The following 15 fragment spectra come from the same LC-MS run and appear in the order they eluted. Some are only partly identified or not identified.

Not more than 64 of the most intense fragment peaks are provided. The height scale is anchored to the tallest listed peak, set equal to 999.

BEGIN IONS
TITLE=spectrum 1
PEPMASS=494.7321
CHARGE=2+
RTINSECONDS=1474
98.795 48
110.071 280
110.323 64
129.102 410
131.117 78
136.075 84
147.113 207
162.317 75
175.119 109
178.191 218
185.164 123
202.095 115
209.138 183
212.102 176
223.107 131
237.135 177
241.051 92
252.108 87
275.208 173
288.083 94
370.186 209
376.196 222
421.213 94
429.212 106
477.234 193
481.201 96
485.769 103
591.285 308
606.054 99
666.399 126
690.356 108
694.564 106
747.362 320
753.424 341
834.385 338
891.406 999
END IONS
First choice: PGGWNTGGSR - confident
Fragment annotation: 175.119: y1; 212.102: b3; 376.196: y4; 591.285: y6; 834.385: y8; 891.406: y9

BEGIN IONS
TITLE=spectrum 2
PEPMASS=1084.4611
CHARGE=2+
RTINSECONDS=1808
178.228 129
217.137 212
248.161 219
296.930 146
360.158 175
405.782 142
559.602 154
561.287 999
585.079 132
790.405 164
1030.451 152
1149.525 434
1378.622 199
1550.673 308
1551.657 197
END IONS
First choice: MLDEEGDTQTEETQPSETK - fairly confident
Fragment annotation: 217.137: a2; 248.161: y2; 360.158: b3; 561.287: y5; 790.405: y7; 1030.451: y9-H2O; 1149.525: y10; 1378.622: y12; 1550.673: y14

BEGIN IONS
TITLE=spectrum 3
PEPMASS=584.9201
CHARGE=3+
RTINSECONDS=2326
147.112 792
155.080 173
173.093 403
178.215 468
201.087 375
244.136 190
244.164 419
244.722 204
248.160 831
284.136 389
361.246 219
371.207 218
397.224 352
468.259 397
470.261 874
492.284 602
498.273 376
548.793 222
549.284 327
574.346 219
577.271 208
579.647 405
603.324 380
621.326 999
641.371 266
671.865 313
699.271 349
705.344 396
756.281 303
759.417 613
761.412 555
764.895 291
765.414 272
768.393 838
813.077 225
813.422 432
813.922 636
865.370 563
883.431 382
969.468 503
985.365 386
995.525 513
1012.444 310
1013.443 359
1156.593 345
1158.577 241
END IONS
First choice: SQHSSGN[Deamidated]GNDFEMITK - fairly confident
Fragment annotation: 147.112: y1; 248.160: y2; 361.246: y3; 492.284: y4; 603.324: y5-H2O; 621.326: y5; 699.271: b7; 756.281: b8; 768.393: y6; 883.431: y7; 985.365: b10

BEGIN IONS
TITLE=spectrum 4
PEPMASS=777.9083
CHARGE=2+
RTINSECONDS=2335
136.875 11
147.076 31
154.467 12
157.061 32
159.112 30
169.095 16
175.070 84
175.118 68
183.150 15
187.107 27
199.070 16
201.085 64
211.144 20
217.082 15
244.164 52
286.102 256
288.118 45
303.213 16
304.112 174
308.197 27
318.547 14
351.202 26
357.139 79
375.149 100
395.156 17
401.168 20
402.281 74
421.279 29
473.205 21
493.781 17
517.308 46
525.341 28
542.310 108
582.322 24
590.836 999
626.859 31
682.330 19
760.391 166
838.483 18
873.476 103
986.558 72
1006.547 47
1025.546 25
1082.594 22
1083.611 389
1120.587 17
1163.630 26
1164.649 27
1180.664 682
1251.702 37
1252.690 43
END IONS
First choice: SSEAPPLINEDVKR - confident
Fragment annotation: 147.076: a2; 157.061: b2-H2O; 169.095: internal AP; 175.070: b2; 175.118: y1; 183.150: internal PL-CO; 199.070: internal SE-H2O; 201.085: internal EA; 211.144: internal PL; 217.082: internal SE; 286.102: b3-H2O; 288.118: internal SEA; 303.213: y2; 304.112: b3; 308.197: internal PPL; 357.139: b4-H2O; 375.149: b4; 402.281: y3; 421.279: internal PPLI; 493.781: y8^2; 517.308: y4; 542.310: y9^2; 582.322: y10-NH3^2; 590.836: y10^2; 760.391: y6; 873.476: y7; 986.558: y8; 1083.611: y9; 1163.630: y10-NH3; 1180.664: y10; 1251.702: y11

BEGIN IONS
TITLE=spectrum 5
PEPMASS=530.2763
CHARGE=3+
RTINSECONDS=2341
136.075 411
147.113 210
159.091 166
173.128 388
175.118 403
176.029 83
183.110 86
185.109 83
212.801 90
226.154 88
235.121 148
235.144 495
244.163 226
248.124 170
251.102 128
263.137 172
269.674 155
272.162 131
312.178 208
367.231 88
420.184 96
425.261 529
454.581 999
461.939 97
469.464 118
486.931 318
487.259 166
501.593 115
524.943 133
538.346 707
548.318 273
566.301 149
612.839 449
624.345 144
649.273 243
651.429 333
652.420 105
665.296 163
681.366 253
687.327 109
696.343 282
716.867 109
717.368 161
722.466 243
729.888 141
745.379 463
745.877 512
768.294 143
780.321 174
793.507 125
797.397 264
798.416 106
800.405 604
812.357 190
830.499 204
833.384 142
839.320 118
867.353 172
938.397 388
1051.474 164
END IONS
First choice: VGN[Deamidated]GHSNEAALILHR - leaning; alternatively VGNGHSN[Deamidated]EAALILHR - doubtful
These differ only in where the modification sits.
Fragment annotation, assuming the first: 175.118: y1; 269.674: y4^2; 312.178: y2; 425.261: y3; 538.346: y4; 649.273: b7-H2O; 651.429: y5; 716.867: y13^2; 717.368: y13^2 isotope; 722.466: y6; 745.379: y14^2; 745.877: y14^2 isotope; 793.507: y7; 867.353: b9; 938.397: b10; 1051.474: b11

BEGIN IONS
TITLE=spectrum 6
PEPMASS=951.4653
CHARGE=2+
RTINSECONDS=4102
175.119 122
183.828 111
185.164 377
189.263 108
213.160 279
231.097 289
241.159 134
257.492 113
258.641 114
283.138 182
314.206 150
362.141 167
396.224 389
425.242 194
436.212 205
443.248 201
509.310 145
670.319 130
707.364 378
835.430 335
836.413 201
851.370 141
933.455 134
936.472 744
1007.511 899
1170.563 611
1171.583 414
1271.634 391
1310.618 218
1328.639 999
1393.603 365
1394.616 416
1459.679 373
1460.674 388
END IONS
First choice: LVTEMGTYATQSALSSSR - confident
Fragment annotation: 175.119: y1; 185.164: a2; 213.160: b2; 231.097: internal TE; 314.206: b3; 425.242: b4-H2O; 436.212: y4; 443.248: b4; 707.364: y7; 835.430: y8; 936.472: y9; 1007.511: y10; 1170.563: y11; 1271.634: y12; 1310.618: y13-H2O; 1328.639: y13; 1459.679: y14; 1460.674: y14 isotope

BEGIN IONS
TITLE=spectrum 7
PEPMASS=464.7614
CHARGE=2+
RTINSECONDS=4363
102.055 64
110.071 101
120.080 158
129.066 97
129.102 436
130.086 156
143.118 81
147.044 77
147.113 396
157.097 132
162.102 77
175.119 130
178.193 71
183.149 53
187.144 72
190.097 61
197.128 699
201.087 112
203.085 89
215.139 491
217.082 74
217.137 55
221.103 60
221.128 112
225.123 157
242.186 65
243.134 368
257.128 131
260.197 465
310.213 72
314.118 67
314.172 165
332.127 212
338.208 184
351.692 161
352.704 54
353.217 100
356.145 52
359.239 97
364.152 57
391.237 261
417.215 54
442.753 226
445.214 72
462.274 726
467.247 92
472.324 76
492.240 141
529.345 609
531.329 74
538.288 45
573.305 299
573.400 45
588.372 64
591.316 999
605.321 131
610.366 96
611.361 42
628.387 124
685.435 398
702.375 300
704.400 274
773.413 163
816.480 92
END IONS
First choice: [Glu->pyro-Glu]-EIIEAMLK - leaning
Fragment annotation: 102.055: Imm-E; 129.102: y1-H2O; 130.086: y1-NH3; 147.113: y1; 197.128: a2; 201.087: internal EA; 203.085: internal AM; 215.139: internal IE-CO; 225.123: b2; 242.186: y2-H2O; 243.134: internal IE; 260.197: y2; 310.213: a3; 314.118: internal EAM-H2O; 314.172: internal IEA; 332.127: internal EAM; 338.208: b3; 352.704: y6^2; 391.237: y3; 445.214: internal IEAM; 462.274: y4; 467.247: b4; 538.288: b5; 573.305: y5-H2O; 591.316: y5; 704.400: y6

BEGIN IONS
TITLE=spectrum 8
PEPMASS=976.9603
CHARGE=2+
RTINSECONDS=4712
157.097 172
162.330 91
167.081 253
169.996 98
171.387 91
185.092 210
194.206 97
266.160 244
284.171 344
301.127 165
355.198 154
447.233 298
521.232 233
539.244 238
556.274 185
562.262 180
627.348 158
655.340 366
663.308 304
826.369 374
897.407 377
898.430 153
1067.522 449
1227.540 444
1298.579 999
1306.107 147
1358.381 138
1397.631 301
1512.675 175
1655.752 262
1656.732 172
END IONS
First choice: PSLGSNVAC[Carbamidomethyl]GLAYTDYHK - confident
Fragment annotation: 157.097: a2; 167.081: b2-H2O; 185.092: b2; 266.160: y2-H2O; 284.171: y2; 301.127: internal YH; 355.198: b4; 447.233: y3; 539.244: b6-NH3; 556.274: b6; 562.262: y4; 627.348: a7; 655.340: b7; 663.308: y5; 826.369: y6; 897.407: y7; 1067.522: y9; 1227.540: y10; 1298.579: y11; 1397.631: y12; 1655.752: y15

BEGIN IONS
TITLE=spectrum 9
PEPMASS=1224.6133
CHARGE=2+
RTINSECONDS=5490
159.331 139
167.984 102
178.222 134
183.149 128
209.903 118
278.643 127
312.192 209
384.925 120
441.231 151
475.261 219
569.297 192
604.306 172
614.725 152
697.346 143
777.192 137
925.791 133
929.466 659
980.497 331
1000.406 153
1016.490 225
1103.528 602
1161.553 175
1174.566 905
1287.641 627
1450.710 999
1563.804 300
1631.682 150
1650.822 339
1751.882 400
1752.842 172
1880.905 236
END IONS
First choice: TPVE[Methyl]GAQTSIYLASSPEVEGVSGR - tentative
Fragment annotation: 441.231: b4; 475.261: y5; 569.297: b6; 604.306: y6; 697.346: b7; 929.466: y9; 980.497: b10-H2O; 1016.490: y10; 1103.528: y11; 1174.566: y12; 1287.641: y13; 1450.710: y14; 1563.804: y15; 1650.822: y16; 1751.882: y17

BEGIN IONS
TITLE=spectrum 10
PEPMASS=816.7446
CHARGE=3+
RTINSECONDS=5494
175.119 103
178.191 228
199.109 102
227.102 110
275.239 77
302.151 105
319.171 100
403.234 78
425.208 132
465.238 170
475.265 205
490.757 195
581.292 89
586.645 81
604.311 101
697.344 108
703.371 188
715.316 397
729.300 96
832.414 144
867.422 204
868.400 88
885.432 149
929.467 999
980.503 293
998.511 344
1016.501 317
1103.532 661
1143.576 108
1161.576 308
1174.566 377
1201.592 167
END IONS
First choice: TPVE[Methyl]GAQTSIYLASSPEVEGVSGR - leaning
Fragment annotation: 175.119: y1; 199.109: b2; 227.102: internal PE; 319.171: y3; 465.238: y9^2; 475.265: y5; 604.311: y6; 697.344: b7; 703.371: y7; 832.414: y8; 867.422: b9-H2O; 868.400: b9-NH3; 885.432: b9; 929.467: y9; 980.503: b10-H2O; 998.511: b10; 1016.501: y10; 1103.532: y11; 1143.576: b11-H2O; 1161.576: b11; 1174.566: y12

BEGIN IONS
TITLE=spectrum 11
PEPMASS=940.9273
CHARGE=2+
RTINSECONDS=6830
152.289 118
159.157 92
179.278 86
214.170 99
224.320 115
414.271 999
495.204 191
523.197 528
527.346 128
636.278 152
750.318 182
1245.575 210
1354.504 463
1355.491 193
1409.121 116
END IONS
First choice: C[Pyro-carbamidomethyl]LEHLNMEDNDIPGIK - doubtful
Fragment annotation: 414.271: y4; 495.204: a4; 523.197: b4; 527.346: y5; 636.278: b5; 750.318: b6; 1245.575: y11; 1354.504: b11

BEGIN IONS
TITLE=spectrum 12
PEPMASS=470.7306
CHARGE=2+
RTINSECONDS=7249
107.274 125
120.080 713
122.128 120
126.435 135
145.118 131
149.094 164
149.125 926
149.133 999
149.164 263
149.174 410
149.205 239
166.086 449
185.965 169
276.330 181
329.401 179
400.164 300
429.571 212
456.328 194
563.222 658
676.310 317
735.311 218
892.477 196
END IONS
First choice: DFHYIVF - fairly confident
Fragment annotation: 120.080: Imm-F; 166.086: y1; 400.164: b3; 563.222: b4; 676.310: b5

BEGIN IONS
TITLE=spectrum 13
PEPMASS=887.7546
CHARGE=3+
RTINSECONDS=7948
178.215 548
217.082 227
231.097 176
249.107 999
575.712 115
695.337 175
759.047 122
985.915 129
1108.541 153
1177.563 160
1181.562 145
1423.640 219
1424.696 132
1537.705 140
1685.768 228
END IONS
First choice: TDLDIHIN[Deamidated]GQSIDNFQISETGLTE - tentative
Fragment annotation: 217.082: b2; 231.097: y2-H2O; 249.107: y2; 695.337: b6; 1108.541: b10; 1177.563: b11-H2O; 1537.705: b14

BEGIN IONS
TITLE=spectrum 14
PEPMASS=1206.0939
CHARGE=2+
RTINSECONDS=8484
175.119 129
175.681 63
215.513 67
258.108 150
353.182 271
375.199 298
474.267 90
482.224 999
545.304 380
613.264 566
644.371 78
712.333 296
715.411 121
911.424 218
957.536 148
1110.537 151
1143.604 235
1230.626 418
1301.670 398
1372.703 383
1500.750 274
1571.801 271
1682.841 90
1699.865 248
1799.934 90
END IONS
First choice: [Glu->pyro-Glu]-ELQEMVQAQAASGEELAVAVAER - leaning
Fragment annotation: 175.119: y1; 258.108: internal QE; 353.182: b3; 375.199: y3; 474.267: y4; 482.224: b4; 545.304: y5; 613.264: b5; 644.371: y6; 712.333: b6; 715.411: y7; 911.424: b8; 957.536: y9; 1143.604: y11; 1230.626: y12; 1301.670: y13; 1372.703: y14; 1571.801: y16; 1682.841: y17-NH3; 1699.865: y17

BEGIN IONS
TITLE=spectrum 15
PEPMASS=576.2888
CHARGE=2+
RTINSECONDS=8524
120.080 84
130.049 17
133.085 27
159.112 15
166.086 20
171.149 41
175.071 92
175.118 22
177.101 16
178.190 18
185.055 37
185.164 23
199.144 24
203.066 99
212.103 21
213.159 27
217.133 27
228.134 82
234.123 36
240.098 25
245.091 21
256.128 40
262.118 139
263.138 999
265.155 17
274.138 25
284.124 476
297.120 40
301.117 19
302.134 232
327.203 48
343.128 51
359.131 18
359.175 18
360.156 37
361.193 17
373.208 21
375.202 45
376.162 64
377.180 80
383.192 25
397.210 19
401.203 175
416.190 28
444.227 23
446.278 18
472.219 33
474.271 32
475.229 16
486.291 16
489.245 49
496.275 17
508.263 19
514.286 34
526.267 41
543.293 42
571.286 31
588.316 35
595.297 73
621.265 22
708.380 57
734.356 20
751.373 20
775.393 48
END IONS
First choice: DSVVLNFNPF - confident
Fragment annotation: 120.080: Imm-F; 166.086: y1; 171.149: internal VV-CO; 175.071: a2; 185.055: b2-H2O; 185.164: internal VL-CO; 199.144: internal VV; 203.066: b2; 212.103: internal NP; 213.159: internal VL; 228.134: internal LN; 234.123: internal NF-CO; 262.118: internal NF; 263.138: y2; 274.138: a3; 284.124: b3-H2O; 302.134: b3; 327.203: internal VLN; 360.156: y3-NH3; 373.208: a4; 375.202: internal LNF; 376.162: internal NFN; 377.180: y3; 383.192: b4-H2O; 401.203: b4; 474.271: internal VLNF; 486.291: a5; 489.245: internal LNFN; 496.275: b5-H2O; 514.286: b5; 621.265: y5-NH3; 734.356: y6-NH3; 751.373: y6; 775.393: b7

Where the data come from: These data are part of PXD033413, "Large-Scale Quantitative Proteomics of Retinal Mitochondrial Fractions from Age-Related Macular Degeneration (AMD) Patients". The material is from Homo sapiens. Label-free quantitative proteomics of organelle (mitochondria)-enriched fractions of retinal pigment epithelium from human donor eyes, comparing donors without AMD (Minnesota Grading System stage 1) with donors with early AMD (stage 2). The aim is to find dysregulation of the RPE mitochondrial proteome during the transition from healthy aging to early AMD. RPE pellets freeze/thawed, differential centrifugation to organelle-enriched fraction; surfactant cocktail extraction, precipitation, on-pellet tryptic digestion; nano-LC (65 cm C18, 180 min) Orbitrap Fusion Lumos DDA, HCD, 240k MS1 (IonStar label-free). Peptides were generated by digestion with trypsin. Instrument used: Orbitrap Fusion Lumos.